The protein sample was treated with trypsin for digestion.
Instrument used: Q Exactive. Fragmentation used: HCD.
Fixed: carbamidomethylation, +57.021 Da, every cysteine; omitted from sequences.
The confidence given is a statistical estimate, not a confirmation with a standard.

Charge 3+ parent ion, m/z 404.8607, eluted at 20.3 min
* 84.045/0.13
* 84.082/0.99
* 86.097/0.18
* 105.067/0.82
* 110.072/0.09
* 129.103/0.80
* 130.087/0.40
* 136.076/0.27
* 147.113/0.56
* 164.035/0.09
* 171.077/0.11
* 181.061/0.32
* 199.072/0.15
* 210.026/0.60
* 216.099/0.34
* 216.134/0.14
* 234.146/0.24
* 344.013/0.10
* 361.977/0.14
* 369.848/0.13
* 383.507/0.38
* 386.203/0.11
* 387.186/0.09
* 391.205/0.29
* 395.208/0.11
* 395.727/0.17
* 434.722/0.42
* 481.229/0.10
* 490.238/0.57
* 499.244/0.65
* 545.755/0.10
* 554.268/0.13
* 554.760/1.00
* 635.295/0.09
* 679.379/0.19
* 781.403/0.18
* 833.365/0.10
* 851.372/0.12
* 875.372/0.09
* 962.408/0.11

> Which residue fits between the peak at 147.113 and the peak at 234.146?
The interval measures 87.033 and matches serine (S), residue mass 87.032.

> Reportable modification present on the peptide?
None.

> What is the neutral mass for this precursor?
The expression (m/z − 1.00728) × 3 evaluates to 1211.560 Da.

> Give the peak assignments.
y1 +K 147.113, y2 +S 234.146, y6 781.403, y6 2+ 391.205, y7 2+ +S 434.722, y8 2+ +E 499.244, b2 +SQ 216.099, y1-H2O 129.103, y1-NH3 130.087, y2-H2O 216.134, y8-H2O 2+ 490.238, y9-H2O 2+ 554.268, y9-NH3 2+ 554.760, b2-NH3 199.072, b8-NH3 962.408, int. PRMYS 635.295, imm. E-H2O 84.045, imm. K-NH3 84.082, imm. Y 136.076

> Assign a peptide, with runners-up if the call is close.
SQESPRMYSK
Confidence in the match: 99%
Next best: nothing close

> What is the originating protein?
Sulfite oxidase, mitochondrial (Suox, Q8R086), residues 79 to 88.

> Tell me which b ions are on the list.
b2.